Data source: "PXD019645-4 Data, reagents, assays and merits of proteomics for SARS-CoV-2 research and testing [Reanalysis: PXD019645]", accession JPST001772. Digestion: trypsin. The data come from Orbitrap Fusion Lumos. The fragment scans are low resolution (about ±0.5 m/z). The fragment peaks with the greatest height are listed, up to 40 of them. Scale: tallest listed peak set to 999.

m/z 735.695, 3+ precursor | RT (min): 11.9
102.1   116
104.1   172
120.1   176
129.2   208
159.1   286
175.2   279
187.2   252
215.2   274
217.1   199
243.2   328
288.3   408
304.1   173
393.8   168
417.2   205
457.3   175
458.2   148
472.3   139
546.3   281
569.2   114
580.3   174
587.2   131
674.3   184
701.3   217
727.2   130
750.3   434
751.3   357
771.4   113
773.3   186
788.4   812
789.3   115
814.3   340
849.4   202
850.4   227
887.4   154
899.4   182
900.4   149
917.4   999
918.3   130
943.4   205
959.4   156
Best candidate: TDLKENIEMTIENQEELR
Confidence: confident
Other candidates: nothing close
Mods: none
Formula: C91H153N25O36S
Calculated mass: 2204.0631 Da
Intensity explained: 55%
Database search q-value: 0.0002
Measured neutral mass: 2204.063 Da
Peaks accounted for:
104.1,imm M
175.2,y1+
217.1,b2+
288.3,y2+
417.2,y3+
472.3,b8++
546.3,y4+
569.2,b5-H2O+
587.2,b5+
674.3,y5+
701.3,b6+
771.4,y6-NH3+
788.4,y6+
789.3,y6+ isotope
814.3,b7+
899.4,y7-H2O+
917.4,y7+
918.3,y7+ isotope
943.4,b8+
959.4,b16++